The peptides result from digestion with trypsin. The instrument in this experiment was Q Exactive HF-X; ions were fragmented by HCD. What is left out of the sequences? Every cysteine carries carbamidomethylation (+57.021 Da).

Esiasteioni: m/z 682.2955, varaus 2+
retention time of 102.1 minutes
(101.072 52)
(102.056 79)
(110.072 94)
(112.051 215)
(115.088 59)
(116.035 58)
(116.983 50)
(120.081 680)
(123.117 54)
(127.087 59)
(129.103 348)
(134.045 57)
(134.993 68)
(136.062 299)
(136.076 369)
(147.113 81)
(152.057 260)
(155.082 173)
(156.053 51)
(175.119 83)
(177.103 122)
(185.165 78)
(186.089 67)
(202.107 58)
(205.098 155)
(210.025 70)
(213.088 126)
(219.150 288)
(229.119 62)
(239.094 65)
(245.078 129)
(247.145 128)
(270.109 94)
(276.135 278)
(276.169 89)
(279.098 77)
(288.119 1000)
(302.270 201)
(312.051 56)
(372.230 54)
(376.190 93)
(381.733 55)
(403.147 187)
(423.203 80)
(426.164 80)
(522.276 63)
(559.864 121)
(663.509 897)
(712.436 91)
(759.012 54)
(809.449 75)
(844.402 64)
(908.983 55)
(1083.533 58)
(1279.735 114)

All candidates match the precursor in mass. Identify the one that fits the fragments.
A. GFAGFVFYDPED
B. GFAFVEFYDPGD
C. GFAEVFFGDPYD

B fits best. b and y ion matches: 3 for A, 7 for B and 3 for C.

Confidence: secure
Fragment matches: [(102.056, "immonium E"), (116.035, "y1-H2O"), (120.081, "immonium F"), (134.045, "y1"), (136.076, "immonium Y"), (177.103, "a2"), (205.098, "b2"), (270.109, "y3-H2O"), (276.135, "b3"), (288.119, "y3"), (376.190, "internal FVE"), (403.147, "y4"), (423.203, "b4"), (426.164, "internal FYD"), (522.276, "b5")]